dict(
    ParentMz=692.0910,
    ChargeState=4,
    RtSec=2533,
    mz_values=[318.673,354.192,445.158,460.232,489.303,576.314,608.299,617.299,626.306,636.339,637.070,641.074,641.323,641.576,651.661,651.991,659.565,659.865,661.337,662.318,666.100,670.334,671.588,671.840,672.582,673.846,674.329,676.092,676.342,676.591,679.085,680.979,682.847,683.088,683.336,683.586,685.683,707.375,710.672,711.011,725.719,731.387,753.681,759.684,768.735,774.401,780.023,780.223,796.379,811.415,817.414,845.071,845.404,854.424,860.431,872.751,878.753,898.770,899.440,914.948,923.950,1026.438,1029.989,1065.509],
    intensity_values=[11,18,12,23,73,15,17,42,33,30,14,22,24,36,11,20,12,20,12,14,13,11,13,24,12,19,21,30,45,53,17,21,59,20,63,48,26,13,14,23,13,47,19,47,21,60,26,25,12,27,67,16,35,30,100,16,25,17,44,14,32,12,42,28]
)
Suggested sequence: ADEEEIEEEVKKKSTTPDAM(ox)GAKTL (90%)
Mods: oxidation on M20 | Elemental formula: C115H193N29O47S | Precursor error: +0.9 ppm | Cleavages seen: 11 of 24 | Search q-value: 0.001 | Protein's organism: Chlamydomonas reinhardtii | Order taken from the database: I6-T16, P17-D18, G21-K23
Peak identities: 318.67 y(6)²⁺, 354.19 y(7)²⁺, 445.16 b(4), 460.23 y(9)²⁺, 489.30 y(5), 636.34 y(6), 674.33 y(24)⁴⁺, 676.09 precursor-CH4SO⁴⁺, 676.34 precursor-CH4SO⁴⁺ M+1, 676.59 precursor-CH4SO⁴⁺ M+2, 707.38 y(7), 710.67 b(19)³⁺, 711.01 b(19)³⁺ M+1, 731.39 y(20)³⁺, 759.68 b(20)³⁺, 774.40 y(21)³⁺, 817.41 y(22)³⁺, 845.07 b(23)³⁺, 845.40 b(23)³⁺ M+1, 860.43 y(23)³⁺, 878.75 b(24)³⁺, 898.77 y(24)³⁺, 914.95 b(16)-H2O²⁺, 923.95 b(16)²⁺, 1029.99 b(18)²⁺, 1065.51 b(19)²⁺

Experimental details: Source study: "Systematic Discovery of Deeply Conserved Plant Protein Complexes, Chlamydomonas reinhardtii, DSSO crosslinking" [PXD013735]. The analysed material came from Chlamydomonas reinhardtii. Sample details: run type: fraction series; strain: UTEX 90; material: whole-cell native extract; treatment: DSSO crosslinking (0.5 mM, 1 hour); extract: size exclusion chromatography fraction of native extract; fraction: SEC fraction 14. Protease: chymotrypsin. Spectra from Orbitrap Fusion Lumos, fragmentation method CID.